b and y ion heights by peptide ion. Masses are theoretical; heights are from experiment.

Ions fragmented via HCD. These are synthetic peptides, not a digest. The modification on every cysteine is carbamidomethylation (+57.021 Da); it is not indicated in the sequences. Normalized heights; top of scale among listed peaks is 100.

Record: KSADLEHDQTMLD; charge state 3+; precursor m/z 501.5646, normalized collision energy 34
134.045 : 100 = y1
216.134 : 5 = b2
247.129 : 46 = y2
258.145 : 3 = b5^2+
287.171 : 2 = b3
391.196 : 4 = b7^2+
402.198 : 10 = b4
448.709 : 19 = b8^2+
512.738 : 68 = b9^2+
515.282 : 5 = b5
563.262 : 100 = b10^2+
628.782 : 20 = b11^2+
644.325 : 5 = b6
781.384 : 7 = b7
896.411 : 11 = b8
1024.469 : 2 = b9
1125.517 : 3 = b10

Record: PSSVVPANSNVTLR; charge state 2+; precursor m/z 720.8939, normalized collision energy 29
175.119 : 7 = y1
185.092 : 7 = b2
272.124 : 8 = b3
288.203 : 2 = y2
371.193 : 32 = b4
470.261 : 19 = b5
486.267 : 6 = y9^2+
535.801 : 2 = y10^2+
803.437 : 2 = y7
874.474 : 4 = y8
971.527 : 100 = y9
1070.595 : 13 = y10
1256.696 : 4 = y12
1343.728 : 2 = y13

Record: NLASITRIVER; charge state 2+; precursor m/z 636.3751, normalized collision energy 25
175.119 : 100 = y1
228.134 : 34 = b2
299.171 : 14 = b3
386.203 : 10 = b4
522.812 : 10 = y9^2+
756.436 : 21 = b7
869.520 : 15 = b8
968.589 : 5 = b9
1044.616 : 5 = y9
1097.631 : 73 = b10

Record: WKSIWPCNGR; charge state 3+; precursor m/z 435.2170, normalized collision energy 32
158.094 : 4 = b2^2+
175.119 : 26 = y1
232.140 : 4 = y2
302.137 : 30 = y5^2+
315.182 : 6 = b2
346.183 : 18 = y3
351.192 : 1 = b5^2+
395.177 : 1 = y6^2+
399.719 : 1 = b6^2+
402.214 : 4 = b3
506.214 : 40 = y4
515.298 : 9 = b4
559.282 : 1 = y9^2+
565.266 : 1 = b9^2+
603.267 : 100 = y5
701.377 : 2 = b5
789.346 : 4 = y6
902.430 : 1 = y7
989.462 : 1 = y8